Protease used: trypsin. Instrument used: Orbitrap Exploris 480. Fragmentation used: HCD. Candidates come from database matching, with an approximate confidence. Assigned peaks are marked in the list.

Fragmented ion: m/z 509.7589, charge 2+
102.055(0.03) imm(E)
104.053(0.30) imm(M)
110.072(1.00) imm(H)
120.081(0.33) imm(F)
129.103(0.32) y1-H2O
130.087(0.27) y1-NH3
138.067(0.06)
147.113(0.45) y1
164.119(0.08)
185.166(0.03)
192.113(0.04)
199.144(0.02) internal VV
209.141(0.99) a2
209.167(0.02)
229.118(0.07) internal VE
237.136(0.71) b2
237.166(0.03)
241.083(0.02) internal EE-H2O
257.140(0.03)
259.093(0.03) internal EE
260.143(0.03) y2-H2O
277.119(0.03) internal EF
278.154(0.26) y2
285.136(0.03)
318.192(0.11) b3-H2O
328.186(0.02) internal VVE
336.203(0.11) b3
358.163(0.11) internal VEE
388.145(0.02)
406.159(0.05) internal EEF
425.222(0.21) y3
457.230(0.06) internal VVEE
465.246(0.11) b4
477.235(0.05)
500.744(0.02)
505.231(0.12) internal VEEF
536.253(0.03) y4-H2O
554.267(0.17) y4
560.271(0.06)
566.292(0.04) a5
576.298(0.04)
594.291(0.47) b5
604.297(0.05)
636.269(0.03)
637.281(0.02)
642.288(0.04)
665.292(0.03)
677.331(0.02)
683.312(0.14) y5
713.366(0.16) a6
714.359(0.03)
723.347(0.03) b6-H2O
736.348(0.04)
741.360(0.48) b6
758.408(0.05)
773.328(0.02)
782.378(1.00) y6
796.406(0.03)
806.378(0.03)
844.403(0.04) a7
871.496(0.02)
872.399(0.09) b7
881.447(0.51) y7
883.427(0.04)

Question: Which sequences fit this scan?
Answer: HVVEEFMK - very strong, 99%

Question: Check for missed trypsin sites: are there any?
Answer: The peptide contains none.

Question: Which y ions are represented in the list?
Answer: y1, y2, y3, y4, y5, y6 and y7.

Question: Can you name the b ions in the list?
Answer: b2, b3, b4, b5, b6 and b7.